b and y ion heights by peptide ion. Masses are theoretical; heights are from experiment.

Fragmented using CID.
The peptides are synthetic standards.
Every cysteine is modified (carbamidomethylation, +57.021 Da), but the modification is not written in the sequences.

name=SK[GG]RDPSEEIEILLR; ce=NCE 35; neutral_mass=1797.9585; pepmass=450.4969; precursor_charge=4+
#m/z|Abund|assignment
175.119|30|y1
201.147|40|y3++
257.689|130|y4++
288.203|240|y2
322.211|20|y5++
348.497|10|b8+++
378.753|10|y6++
386.191|20|b9+++
401.287|330|y3
429.205|270|b10+++
466.900|60|b11+++
504.595|130|b12+++
514.371|290|y4
522.241|260|b8++
542.290|10|b13+++
578.783|350|b9++
599.838|20|y10++
601.305|10|b4
643.414|999|y5
699.847|400|b11++
756.498|10|y6

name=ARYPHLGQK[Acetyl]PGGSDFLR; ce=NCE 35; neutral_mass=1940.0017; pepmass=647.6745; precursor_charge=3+
#m/z|Abund|assignment
228.146|20|b2
313.164|50|b5++
347.680|10|y6++
369.706|40|b6++
391.209|30|b3
398.217|20|b7++
424.717|200|y8++
435.271|110|y3
462.246|110|b8++
488.262|10|b4
509.769|100|y9++
547.299|649|b9++
550.298|10|y4
573.799|90|y10++
595.825|60|b10++
602.309|20|y11++
624.336|20|b11++
625.320|250|b5
637.330|20|y5
658.852|20|y12++
694.352|50|y6
696.363|20|b13++
727.381|30|y13++
738.405|100|b6
751.373|100|y7
753.876|130|b14++
775.907|40|y14++
795.426|50|b7
827.410|80|b15++
848.426|999|y8
857.439|50|y15++
883.952|50|b16++
923.485|60|b8
1018.532|40|y9
1093.590|100|b9
1203.612|40|y11

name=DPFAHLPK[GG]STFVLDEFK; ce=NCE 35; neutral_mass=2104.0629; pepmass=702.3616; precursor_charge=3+
#m/z|Abund|assignment
213.087|10|b2
284.629|10|b5++
294.181|60|y2
360.155|40|b3
375.705|30|y6++
389.698|30|b7++
423.224|30|y3
431.193|40|b4
449.239|40|y7++
499.763|40|y8++
510.767|90|b8++
538.251|100|y4
543.279|30|y9++
554.283|110|b9++
568.251|90|b5
604.807|110|b10++
651.335|210|y5
664.348|999|y10++
678.341|180|b11++
681.336|220|b6
712.875|100|y11++
727.875|50|b12++
750.403|250|y6
769.417|100|y12++
778.388|30|b7
784.417|80|b13++
837.946|90|y13++
841.930|50|b14++
873.465|150|y14++
897.472|250|y7
906.452|90|b15++
946.999|170|y15++
979.986|40|b16++
998.519|90|y8
1020.526|20|b8
1085.551|110|y9
1107.558|10|b9

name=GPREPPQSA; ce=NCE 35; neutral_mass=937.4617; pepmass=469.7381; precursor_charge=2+
#m/z|Abund|assignment
177.087|270|y2
311.183|80|b3
317.669|40|b6++
381.698|569|b7++
402.198|110|y4
425.214|999|b8++
440.225|210|b4
441.227|50|y8++
499.251|190|y5
537.278|80|b5
628.294|20|y6
634.331|20|b6
762.389|619|b7

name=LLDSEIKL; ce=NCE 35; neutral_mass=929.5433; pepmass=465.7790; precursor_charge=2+
#m/z|Abund|assignment
227.175|280|b2
260.197|90|y2
342.202|100|b3
373.281|80|y3
400.232|130|b7++
409.237|10|y7++
429.234|20|b4
502.324|30|y4
558.277|70|b5
589.356|110|y5
671.361|150|b6
704.383|999|y6
799.456|170|b7
817.467|60|y7

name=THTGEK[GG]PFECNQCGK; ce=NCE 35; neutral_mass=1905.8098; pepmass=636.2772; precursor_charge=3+
#m/z|Abund|assignment
204.134|40|y2
239.114|390|b2
303.637|10|y5++
340.162|90|b3
364.165|130|y3
383.652|50|y6++
384.685|60|b6++
397.183|10|b4
433.212|120|b7++
448.173|80|y7++
492.223|100|y4
506.746|150|b8++
521.708|170|y8++
526.226|90|b5
570.234|809|y9++
571.267|220|b9++
606.266|240|y5
651.283|60|b10++
691.303|430|y10++
708.304|30|b11++
755.824|30|y11++
766.297|589|y6
768.363|280|b6
772.333|70|b12++
784.335|480|y12++
834.859|999|y13++
852.349|90|b13++
865.416|490|b7
880.859|100|b14++
895.340|400|y7
903.388|30|y14++
1012.485|30|b8
1042.408|80|y8
1139.461|330|y9
1141.527|30|b9

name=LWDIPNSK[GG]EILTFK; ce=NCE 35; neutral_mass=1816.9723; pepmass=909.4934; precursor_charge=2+
#m/z|Abund|assignment
294.181|20|y2
300.171|80|b2
395.229|60|y3
415.198|480|b3
508.313|50|y4
528.282|100|b4
597.330|20|y9++
621.397|30|y5
645.856|460|y10++
702.398|230|y11++
750.440|50|y6
759.912|110|y12++
762.906|10|b12++
826.409|10|b7
836.441|40|b13++
852.951|170|y13++
992.578|30|y7
1068.547|20|b8
1079.609|50|y8
1193.652|30|y9
1197.590|20|b9
1290.705|999|y10
1310.674|30|b10
1403.789|50|y11
1423.758|40|b11
1518.816|50|y12
1524.806|20|b12

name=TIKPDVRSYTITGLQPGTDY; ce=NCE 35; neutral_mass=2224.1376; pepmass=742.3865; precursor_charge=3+
#m/z|Abund|assignment
552.230|350|y5
637.859|40|b11++
680.289|50|y6
688.383|40|b12++
773.435|130|b14++
837.465|999|b15++
914.502|10|b17++
951.442|20|y9
965.026|60|b18++
1022.539|40|b19++

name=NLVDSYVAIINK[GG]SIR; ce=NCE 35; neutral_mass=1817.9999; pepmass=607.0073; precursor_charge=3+
#m/z|Abund|assignment
228.134|100|b2
288.203|20|y2
327.203|90|b3
366.212|10|y5++
375.235|30|y3
422.754|20|y6++
479.296|30|y7++
514.814|10|y8++
564.348|30|y9++
617.373|10|y4
645.880|20|y10++
689.396|60|y11++
731.416|40|y5
746.910|320|y12++
796.444|999|y13++
844.500|40|y6
852.986|10|y14++
957.584|20|y7

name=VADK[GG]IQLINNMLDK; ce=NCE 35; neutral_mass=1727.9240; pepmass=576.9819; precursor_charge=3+
#m/z|Abund|assignment
171.113|30|b2
262.140|70|y2
286.140|30|b3
310.657|10|y5++
321.184|30|b5++
367.679|30|y6++
375.224|60|y3
385.214|170|b6++
424.221|160|y7++
441.756|230|b7++
480.763|170|y8++
498.298|260|b8++
506.264|60|y4
528.278|70|b4
544.792|150|y9++
555.319|90|b9++
601.334|100|y10++
612.341|40|b10++
620.307|150|y5
641.362|230|b5
677.861|100|b11++
722.403|90|y11++
734.350|999|y6
769.420|180|b6
779.917|709|y12++
791.917|80|b13++
815.435|180|y13++
847.434|320|y7
882.504|230|b7
960.518|200|y8
995.588|40|b8
1088.577|10|y9

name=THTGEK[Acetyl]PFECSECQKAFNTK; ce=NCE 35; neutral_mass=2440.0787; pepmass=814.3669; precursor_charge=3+
#m/z|Abund|assignment
239.114|60|b2
340.162|30|b3
362.203|10|y3
397.183|20|b4
498.750|20|y8++
509.272|40|y4
526.226|30|b5
580.309|60|y5
606.788|20|y10++
658.782|10|b11++
686.803|60|y11++
696.331|90|b6
708.404|30|y6
723.304|10|b12++
751.324|30|y12++
793.384|190|b7
836.462|10|y7
867.348|20|b14++
873.385|240|y14++
931.396|10|b15++
940.452|20|b8
958.438|190|y15++
966.914|10|b16++
996.493|40|y8
1022.959|40|y16++
1040.449|40|b17++
1051.469|809|y17++
1069.495|30|b9
1097.470|30|b18++
1101.993|999|y18++
1125.536|20|y9
1147.994|10|b19++
1212.568|30|y10
1229.526|10|b10
1372.598|20|y11
1745.762|20|y14

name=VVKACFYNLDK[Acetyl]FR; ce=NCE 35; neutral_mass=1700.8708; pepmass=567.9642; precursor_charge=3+
#m/z|Abund|assignment
175.119|30|y1
199.144|80|b2
199.642|20|b4++
304.164|60|y4++
322.187|230|y2
327.239|40|b3
353.191|30|b6++
360.706|130|y5++
398.276|30|b4
417.727|110|y6++
434.723|160|b7++
492.293|519|y3
499.259|130|y7++
548.286|490|b9++
558.307|80|b5
605.800|150|b10++
607.320|999|y4
652.808|50|y9++
688.327|80|y10++
690.853|110|b11++
705.375|140|b6
720.404|350|y5
752.374|709|y11++
764.387|50|b12++
801.909|50|y12++
834.447|320|y6
868.439|150|b7
982.482|110|b8
997.510|20|y7
1095.566|30|b9

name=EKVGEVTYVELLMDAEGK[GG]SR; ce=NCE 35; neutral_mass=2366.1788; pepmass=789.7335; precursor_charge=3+
#m/z|Abund|assignment
258.145|30|b2
262.151|120|y2
272.142|10|b5++
321.676|20|b6++
345.680|10|y5++
357.213|100|b3
372.200|10|b7++
381.199|50|y6++
414.235|30|b4
438.712|50|y7++
453.732|20|b8++
503.266|40|b9++
504.289|350|y3
543.277|80|b5
560.774|40|y9++
561.310|999|y4
567.787|40|b10++
617.316|90|y10++
624.330|210|b11++
642.346|60|b6
680.872|100|b12++
681.838|100|y11++
690.353|609|y5
731.372|100|y12++
743.393|110|b7
746.392|220|b13++
761.390|549|y6
803.905|70|b14++
812.904|60|y13++
839.424|100|b15++
863.427|150|y14++
876.417|789|y7
903.945|60|b16++
906.457|60|b8
912.962|230|y15++
932.456|200|b17++
977.483|80|y16++
1005.525|250|b9
1007.457|759|y8
1053.525|240|b18++
1055.528|729|y18++
1097.041|60|b19++
1119.575|50|y19++
1120.542|190|y9
1134.568|80|b10
1233.626|40|y10
1247.652|90|b11
1360.736|70|b12
1362.668|50|y11
1461.737|10|y12
1491.776|20|b13
1606.803|20|b14

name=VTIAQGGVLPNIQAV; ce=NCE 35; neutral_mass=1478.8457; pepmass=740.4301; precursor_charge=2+
#m/z|Abund|assignment
314.207|10|b3
317.182|30|y3
385.245|30|b4
430.266|10|y4
513.303|60|b5
544.309|20|y5
570.325|30|b6
627.346|70|b7
641.362|999|y6
726.414|649|b8
754.446|979|y7
839.499|789|b9
853.514|30|y8
910.536|40|y9
936.551|20|b10
967.557|110|y10
1050.594|50|b11
1095.616|80|y11
1163.678|140|b12
1166.653|70|y12
1291.737|50|b13